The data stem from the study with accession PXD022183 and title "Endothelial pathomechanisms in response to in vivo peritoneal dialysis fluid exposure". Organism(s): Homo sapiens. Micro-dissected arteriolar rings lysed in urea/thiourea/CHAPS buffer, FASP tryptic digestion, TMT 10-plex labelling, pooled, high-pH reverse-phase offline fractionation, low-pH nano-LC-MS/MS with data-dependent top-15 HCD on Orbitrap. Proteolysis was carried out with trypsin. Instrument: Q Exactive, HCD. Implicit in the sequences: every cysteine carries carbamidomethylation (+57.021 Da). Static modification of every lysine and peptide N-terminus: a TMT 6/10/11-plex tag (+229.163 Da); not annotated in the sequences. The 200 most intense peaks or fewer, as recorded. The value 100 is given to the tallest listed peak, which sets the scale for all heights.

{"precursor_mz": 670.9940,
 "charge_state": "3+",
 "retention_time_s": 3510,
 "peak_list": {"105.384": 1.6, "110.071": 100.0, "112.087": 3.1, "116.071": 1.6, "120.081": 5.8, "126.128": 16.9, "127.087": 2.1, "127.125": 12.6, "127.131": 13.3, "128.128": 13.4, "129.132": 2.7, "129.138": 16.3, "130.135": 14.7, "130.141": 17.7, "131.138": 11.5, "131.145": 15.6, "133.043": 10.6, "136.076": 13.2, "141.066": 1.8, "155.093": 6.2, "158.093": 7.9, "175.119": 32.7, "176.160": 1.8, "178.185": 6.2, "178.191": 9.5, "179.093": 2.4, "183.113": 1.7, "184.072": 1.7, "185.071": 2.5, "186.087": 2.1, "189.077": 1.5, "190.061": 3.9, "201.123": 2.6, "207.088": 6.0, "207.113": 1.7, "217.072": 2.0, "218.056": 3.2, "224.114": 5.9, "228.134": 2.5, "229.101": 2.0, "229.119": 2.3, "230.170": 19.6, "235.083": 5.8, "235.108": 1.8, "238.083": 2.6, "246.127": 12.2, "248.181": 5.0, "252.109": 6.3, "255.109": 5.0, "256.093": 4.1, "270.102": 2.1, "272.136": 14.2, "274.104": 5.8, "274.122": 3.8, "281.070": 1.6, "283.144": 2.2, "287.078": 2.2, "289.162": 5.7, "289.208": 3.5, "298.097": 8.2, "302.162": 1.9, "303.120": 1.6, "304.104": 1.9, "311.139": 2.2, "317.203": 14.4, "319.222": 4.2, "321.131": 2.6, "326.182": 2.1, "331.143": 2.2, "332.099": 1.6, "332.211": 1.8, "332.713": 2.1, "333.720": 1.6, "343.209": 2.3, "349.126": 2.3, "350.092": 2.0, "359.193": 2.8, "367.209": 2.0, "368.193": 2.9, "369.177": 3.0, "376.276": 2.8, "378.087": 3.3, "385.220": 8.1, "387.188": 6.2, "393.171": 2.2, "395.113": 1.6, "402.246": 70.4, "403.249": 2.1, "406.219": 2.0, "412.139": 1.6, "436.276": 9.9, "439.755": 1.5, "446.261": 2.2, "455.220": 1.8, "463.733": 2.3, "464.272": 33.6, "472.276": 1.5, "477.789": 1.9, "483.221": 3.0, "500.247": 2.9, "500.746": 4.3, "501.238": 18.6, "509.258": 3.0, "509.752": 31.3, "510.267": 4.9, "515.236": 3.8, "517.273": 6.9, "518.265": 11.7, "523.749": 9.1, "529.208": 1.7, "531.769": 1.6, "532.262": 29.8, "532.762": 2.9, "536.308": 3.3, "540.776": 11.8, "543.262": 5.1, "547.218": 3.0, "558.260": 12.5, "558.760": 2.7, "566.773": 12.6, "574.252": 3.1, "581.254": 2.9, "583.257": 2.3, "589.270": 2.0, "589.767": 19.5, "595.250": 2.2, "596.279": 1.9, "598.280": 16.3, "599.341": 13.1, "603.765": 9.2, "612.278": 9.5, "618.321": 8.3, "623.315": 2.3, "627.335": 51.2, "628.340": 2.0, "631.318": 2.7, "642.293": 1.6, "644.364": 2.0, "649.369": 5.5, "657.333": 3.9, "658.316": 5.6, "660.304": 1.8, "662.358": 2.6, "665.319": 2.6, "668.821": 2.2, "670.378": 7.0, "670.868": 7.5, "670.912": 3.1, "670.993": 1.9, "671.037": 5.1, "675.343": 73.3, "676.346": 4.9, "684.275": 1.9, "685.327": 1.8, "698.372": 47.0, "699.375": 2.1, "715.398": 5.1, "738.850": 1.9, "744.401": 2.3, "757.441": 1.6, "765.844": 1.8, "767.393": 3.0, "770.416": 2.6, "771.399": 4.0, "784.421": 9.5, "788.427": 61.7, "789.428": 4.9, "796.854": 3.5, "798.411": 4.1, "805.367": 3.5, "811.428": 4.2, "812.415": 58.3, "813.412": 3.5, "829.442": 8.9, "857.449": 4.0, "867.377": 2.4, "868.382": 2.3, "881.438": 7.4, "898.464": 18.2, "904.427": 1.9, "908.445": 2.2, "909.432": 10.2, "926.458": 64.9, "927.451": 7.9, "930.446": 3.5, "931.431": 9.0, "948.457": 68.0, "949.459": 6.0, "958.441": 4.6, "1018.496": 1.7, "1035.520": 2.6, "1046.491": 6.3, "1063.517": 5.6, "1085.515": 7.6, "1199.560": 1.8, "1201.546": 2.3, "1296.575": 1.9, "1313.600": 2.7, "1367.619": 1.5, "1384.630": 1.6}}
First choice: SFYANNHCIGTDLNR, 0.99
Calculated mass: 2009.9580 Da | Precursor mass error: +1.1 ppm | Intensity explained: 75% | Taxon: Homo sapiens | Residues the ladder does not order: none
Annotation:
110.071	imm(H)
112.087	imm(R-17)
120.081	imm(F)
126.128	reporter ion
127.125	reporter ion
127.131	reporter ion
128.128	reporter ion
129.132	reporter ion
129.138	reporter ion
130.135	reporter ion
130.141	reporter ion
131.138	reporter ion
131.145	reporter ion
133.043	imm(C(cam))
136.076	imm(Y)
158.093	y1-17
175.119	y1
186.087	int(AN)
201.123	int(DL-28)
207.113	int(YA-28)
224.114	int(NH-28)
228.134	int(LN)
229.119	int(DL)
230.170	intact tag
235.108	int(YA)
246.127	int(CI-28)
252.109	int(NH)
256.093	int(GTD-18)
270.102	int(HC-28)
272.136	y2-17
274.104	int(GTD)
274.122	int(CI)
283.144	int(FY-28)
289.162	y2
289.208	a1
298.097	int(HC)
311.139	int(FY)
317.203	b1
331.143	int(CIG)
385.220	y3-17
387.188	int(IGTD)
402.246	y3
403.249	y3 isotope
412.139	int(NHC)
436.276	a2
446.261	b2-18
464.272	b2
500.247	y4-17
517.273	y4
523.749	b7-17^2+
532.262	b7^2+
532.762	b7^2+ isotope
543.262	y9^2+
599.341	a3
603.765	b8-17^2+
612.278	b8^2+
618.321	y5
627.335	b3
628.340	b3 isotope
657.333	y6-18
658.316	y6-17
660.304	b9-17^2+
665.319	p-17^3+
668.821	b9^2+
670.378	a4
670.993	p^3+
675.343	y6
676.346	y6 isotope
698.372	b4
699.375	b4 isotope
738.850	b11-18^2+
765.844	y13-17^2+
770.416	y7-18
771.399	y7-17
784.421	a5
788.427	y7
789.428	y7 isotope
796.854	b12-17^2+
805.367	b12^2+
812.415	b5
813.412	b5 isotope
898.464	a6
908.445	b6-18
909.432	b6-17
926.458	b6
930.446	y8-18
931.431	y8-17
948.457	y8
949.459	y8 isotope
1035.520	a7
1046.491	b7-17
1063.517	b7
1085.515	y9
1199.560	y10
1296.575	y11-17
1313.600	y11
1367.619	y12-17
1384.630	y12